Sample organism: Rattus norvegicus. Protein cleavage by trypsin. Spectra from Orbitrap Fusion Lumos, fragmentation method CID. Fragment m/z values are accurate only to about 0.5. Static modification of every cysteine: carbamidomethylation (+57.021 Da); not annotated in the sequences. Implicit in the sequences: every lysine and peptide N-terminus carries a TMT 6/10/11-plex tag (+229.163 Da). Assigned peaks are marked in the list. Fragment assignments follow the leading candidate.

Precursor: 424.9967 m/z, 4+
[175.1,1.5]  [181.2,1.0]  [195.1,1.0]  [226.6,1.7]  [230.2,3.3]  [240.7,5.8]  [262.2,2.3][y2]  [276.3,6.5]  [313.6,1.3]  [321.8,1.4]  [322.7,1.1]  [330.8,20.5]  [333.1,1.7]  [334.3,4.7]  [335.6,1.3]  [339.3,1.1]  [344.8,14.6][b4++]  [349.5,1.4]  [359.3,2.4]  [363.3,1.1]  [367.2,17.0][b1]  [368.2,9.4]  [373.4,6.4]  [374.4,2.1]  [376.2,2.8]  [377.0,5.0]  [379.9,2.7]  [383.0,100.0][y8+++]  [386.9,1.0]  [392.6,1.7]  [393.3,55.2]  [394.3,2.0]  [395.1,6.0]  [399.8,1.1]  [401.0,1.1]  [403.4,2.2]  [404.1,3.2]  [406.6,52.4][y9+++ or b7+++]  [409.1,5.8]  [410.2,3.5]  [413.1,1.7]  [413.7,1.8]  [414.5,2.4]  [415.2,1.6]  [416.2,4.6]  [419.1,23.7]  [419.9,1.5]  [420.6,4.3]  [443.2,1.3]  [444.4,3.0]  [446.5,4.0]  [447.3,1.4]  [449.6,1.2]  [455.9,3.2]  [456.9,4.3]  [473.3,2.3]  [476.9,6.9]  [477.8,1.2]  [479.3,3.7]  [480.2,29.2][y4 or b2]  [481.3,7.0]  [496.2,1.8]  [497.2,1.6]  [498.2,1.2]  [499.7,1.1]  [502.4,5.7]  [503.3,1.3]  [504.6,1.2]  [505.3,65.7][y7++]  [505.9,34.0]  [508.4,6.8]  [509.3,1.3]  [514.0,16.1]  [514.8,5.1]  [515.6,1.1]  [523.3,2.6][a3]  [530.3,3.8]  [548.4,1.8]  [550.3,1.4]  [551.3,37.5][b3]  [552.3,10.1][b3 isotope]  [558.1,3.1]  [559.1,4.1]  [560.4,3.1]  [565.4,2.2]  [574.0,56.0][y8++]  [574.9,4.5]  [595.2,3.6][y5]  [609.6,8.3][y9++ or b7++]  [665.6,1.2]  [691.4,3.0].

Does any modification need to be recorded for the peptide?
No, there is none to report.

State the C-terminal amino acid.
Arginine, written R.

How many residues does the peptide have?
The peptide has 11 residues.

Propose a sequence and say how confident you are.
1. HLAHGKDFASR [very strong, 98%]

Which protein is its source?
Dihydrolipoyl dehydrogenase, mitochondrial (Dld, Q6P6R2), residues 99 to 109.

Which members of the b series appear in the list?
b1, b3 and b4.